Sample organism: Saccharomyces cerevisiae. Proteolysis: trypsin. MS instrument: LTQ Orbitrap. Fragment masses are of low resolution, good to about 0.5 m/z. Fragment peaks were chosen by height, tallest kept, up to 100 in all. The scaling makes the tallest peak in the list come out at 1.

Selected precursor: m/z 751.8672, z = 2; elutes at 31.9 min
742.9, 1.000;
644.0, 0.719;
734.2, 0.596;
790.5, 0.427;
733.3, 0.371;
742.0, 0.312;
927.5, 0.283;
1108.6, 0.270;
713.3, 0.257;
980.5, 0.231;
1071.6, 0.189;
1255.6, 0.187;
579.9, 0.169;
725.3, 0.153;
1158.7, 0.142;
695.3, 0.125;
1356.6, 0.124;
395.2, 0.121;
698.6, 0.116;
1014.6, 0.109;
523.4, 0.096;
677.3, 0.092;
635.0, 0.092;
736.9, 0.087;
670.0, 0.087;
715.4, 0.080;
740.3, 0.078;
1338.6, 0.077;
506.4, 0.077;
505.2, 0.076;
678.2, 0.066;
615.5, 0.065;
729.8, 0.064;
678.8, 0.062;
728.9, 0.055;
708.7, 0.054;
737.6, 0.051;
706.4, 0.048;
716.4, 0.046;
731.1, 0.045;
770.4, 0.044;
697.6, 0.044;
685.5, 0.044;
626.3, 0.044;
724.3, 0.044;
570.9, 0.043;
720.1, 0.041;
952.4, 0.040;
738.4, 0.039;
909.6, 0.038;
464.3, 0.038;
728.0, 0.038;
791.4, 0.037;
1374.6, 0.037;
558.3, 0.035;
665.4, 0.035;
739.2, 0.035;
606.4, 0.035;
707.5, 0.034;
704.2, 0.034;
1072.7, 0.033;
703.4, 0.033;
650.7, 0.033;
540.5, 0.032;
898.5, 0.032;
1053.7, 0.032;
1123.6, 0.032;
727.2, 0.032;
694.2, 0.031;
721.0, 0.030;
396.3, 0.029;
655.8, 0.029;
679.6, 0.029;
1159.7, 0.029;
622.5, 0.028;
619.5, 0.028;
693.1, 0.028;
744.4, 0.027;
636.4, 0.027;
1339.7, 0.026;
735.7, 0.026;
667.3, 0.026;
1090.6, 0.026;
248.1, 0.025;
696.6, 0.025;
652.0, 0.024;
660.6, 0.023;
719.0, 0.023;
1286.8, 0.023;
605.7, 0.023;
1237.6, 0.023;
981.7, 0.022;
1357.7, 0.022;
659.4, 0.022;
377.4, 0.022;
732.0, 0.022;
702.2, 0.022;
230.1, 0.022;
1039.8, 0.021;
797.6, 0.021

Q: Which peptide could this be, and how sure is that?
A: SEGASGSHGPIQFTK [very strong]

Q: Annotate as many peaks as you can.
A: y2 (248.1), y3 (395.2), y3 iso1 (396.3), y8^2 (464.3), y4-17 (506.4), y4 (523.4), b7-18 (558.3), y11^2 (579.9), y13-18^2 (635.0), y5 (636.4), y13^2 (644.0), b14-18^2 (670.0), b8-18 (695.3), b8 (713.3), y6-18 (715.4), y6 (733.3), p-18^2 (742.9), b9 (770.4), y7 (790.5), y7 iso1 (791.4), y8-18 (909.6), y8 (927.5), b11 (980.5), y9 (1014.6), y10-18 (1053.7), y10 (1071.6), y10 iso1 (1072.7), b12 (1108.6), y11 (1158.7), y11 iso1 (1159.7), b13-18 (1237.6), b13 (1255.6), y13 (1286.8), b14-18 (1338.6), b14 (1356.6), b14 iso1 (1357.7)

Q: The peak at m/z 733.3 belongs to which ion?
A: m/z 733.3 is due to y6, that is, the last 6 residues (PIQFTK), charge 1+.